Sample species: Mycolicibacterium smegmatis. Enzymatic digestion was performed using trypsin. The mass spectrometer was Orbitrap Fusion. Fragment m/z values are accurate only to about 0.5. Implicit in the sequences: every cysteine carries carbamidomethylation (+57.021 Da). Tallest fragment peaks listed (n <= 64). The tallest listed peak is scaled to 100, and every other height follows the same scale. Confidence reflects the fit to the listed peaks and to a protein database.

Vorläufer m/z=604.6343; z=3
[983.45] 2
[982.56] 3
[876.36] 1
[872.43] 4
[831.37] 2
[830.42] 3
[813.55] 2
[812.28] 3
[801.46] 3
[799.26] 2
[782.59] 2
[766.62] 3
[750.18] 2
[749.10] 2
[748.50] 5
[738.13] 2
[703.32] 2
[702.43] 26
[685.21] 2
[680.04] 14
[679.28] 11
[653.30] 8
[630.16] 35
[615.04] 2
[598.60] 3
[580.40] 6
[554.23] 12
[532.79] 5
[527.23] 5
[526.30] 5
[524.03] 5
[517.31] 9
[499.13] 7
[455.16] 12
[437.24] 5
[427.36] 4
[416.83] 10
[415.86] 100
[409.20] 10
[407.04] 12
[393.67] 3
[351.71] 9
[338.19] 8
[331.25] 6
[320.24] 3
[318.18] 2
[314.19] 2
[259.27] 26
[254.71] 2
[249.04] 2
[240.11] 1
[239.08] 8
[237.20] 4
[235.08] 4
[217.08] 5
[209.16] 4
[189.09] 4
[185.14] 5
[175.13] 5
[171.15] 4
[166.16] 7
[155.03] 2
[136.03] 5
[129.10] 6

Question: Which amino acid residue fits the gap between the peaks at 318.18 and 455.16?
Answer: A gap of 136.98 fits histidine (H), residue mass 137.06.

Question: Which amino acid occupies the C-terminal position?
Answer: That is arginine (R).

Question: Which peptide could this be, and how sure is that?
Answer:
1. SETHVVITDPTDGERR [confident, 99%]

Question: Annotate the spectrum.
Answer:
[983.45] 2 b9 iso1
[982.56] 3 b9
[876.36] 1 ?
[872.43] 4 ?
[831.37] 2 ?
[830.42] 3 y7
[813.55] 2 ?
[812.28] 3 ?
[801.46] 3 ?
[799.26] 2 ?
[782.59] 2 ?
[766.62] 3 ?
[750.18] 2 ?
[749.10] 2 ?
[748.50] 5 ?
[738.13] 2 ?
[703.32] 2 ?
[702.43] 26 ?
[685.21] 2 ?
[680.04] 14 ?
[679.28] 11 y12 2+
[653.30] 8 b6
[630.16] 35 y11 2+
[615.04] 2 ?
[598.60] 3 ?
[580.40] 6 y10 2+
[554.23] 12 b5
[532.79] 5 ?
[527.23] 5 ?
[526.30] 5 ?
[524.03] 5 ?
[517.31] 9 y4
[499.13] 7 ?
[455.16] 12 b4
[437.24] 5 b4-H2O
[427.36] 4 ?
[416.83] 10 ?
[415.86] 100 y7 2+
[409.20] 10 ?
[407.04] 12 ?
[393.67] 3 ?
[351.71] 9 ?
[338.19] 8 ?
[331.25] 6 y2
[320.24] 3 ?
[318.18] 2 b3
[314.19] 2 ?
[259.27] 26 y4 2+
[254.71] 2 ?
[249.04] 2 ?
[240.11] 1 ?
[239.08] 8 ?
[237.20] 4 ?
[235.08] 4 ?
[217.08] 5 b2
[209.16] 4 ?
[189.09] 4 a2
[185.14] 5 ?
[175.13] 5 y1
[171.15] 4 ?
[166.16] 7 y2 2+
[155.03] 2 ?
[136.03] 5 ?
[129.10] 6 ?

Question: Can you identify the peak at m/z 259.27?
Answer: For m/z 259.27, the assignment is y4 2+: the last 4 residues (GERR), charge 2+.

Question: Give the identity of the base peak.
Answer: m/z 415.86 is labelled y7 2+, which refers to the last 7 residues (PTDGERR), charge 2+.

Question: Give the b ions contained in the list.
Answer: b2, b3, b4, b5, b6 and b9.

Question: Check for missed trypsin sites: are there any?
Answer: Yes, 1; the enzyme did not cut after R15.